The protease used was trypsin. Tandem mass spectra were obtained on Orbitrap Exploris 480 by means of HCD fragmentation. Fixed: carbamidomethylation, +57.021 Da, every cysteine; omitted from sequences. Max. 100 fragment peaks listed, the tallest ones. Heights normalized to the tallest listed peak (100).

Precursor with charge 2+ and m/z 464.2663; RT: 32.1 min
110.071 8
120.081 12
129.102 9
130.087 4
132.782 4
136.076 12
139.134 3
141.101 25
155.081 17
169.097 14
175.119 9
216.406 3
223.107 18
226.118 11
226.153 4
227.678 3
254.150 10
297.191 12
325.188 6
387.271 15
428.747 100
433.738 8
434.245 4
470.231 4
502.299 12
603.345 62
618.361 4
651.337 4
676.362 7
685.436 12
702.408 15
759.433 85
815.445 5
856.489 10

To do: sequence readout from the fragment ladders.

Precursor neutral mass is 926.518 Da (m/z 464.2663, charge state 2+).

y series (read from the C-terminus; start 19.018, water plus a proton):
y1 175.119: +156.101 = R
y3 387.271: +212.152 = a gap that fits L/I + V (order open)
y4 502.299: +115.028 = D
y5 603.345: +101.046 = T
y6 702.408: +99.063 = V
y7 759.433: +57.025 = G
y8 856.489: +97.056 = P
From the end of the y ladder to the whole peptide (MH+): 71.04 = A

b series (read from the N-terminus; start 1.007, a proton):
b2 169.097: +168.090 = a gap that fits A + P (order open)
b3 226.118: +57.021 = G
b4 325.188: +99.070 = V

Together the steps give APGVTD[212.152 Da]R, with each open stretch written as its mass.

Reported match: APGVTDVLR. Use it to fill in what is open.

- VL: calculated 212.152, observed 212.152
Whole peptide: calculated 926.519 Da, measured 926.518.

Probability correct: 99%
Peak annotations:
mz,ion
428.747,y8(2+)
759.433,y7
603.345,y5
141.101,a2
155.081,int PG
387.271,y3
702.408,y6
169.097,b2
502.299,y4
297.191,a4
226.118,b3
856.489,y8
254.150,int PGV
175.119,y1
325.188,b4